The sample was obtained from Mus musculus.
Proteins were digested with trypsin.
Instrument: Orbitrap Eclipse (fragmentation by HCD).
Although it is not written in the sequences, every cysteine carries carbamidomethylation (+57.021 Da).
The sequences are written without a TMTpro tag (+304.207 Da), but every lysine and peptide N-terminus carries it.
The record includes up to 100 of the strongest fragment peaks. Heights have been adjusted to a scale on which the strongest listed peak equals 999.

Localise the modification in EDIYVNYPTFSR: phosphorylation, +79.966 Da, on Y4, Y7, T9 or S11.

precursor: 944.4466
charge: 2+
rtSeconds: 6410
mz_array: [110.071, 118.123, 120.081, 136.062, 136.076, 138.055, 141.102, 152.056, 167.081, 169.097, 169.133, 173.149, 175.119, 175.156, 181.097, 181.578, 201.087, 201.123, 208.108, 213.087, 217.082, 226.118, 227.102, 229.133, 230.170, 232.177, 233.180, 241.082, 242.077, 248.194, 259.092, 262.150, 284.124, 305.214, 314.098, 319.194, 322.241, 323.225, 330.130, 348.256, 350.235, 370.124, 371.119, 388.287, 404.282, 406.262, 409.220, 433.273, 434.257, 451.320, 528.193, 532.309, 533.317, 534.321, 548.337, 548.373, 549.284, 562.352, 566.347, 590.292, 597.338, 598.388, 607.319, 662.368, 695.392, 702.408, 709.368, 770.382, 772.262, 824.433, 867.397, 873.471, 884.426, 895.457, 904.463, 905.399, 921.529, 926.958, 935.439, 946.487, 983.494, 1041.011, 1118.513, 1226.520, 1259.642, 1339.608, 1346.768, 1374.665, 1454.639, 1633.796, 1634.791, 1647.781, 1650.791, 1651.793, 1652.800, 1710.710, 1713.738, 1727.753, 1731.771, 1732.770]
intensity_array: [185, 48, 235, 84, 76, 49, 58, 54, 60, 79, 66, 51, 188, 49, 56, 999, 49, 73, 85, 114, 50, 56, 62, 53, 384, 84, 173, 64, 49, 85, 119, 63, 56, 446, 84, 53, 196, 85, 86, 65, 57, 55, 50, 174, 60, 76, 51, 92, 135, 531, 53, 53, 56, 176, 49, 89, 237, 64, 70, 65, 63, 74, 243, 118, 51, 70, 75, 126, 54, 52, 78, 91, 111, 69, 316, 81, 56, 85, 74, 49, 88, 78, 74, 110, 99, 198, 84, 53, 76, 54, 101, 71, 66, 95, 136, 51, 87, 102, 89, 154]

Site = Y4; peptide = EDIY(ph)VNYPTFSR. The observation of y6 at 770.382, y7 at 884.426 and y8 at 983.494 is consistent with Y4 and inconsistent with Y7. The signal assigned to y5 at 607.319, y6 at 770.382 and y7 at 884.426 is compatible with Y4 and not with T9. When tested against y5 at 607.319, y6 at 770.382 and y7 at 884.426, the placement at Y4 holds and the placement at S11 does not.

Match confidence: almost certain
Assignments:
m/z 120.081: Imm-F
m/z 136.076: Imm-Y
m/z 175.119: y1
m/z 262.150: y2
m/z 305.214: whole tag
m/z 406.262: a1
m/z 409.220: y3
m/z 434.257: b1
m/z 549.284: b2
m/z 590.292: y5-NH3
m/z 607.319: y5
m/z 662.368: b3
m/z 770.382: y6
m/z 867.397: y7-NH3
m/z 884.426: y7
m/z 895.457: p-H3PO4²⁺
m/z 905.399: b4
m/z 935.439: p-H2O²⁺
m/z 983.494: y8
m/z 1118.513: b6
m/z 1226.520: y9
m/z 1339.608: y10
m/z 1454.639: y11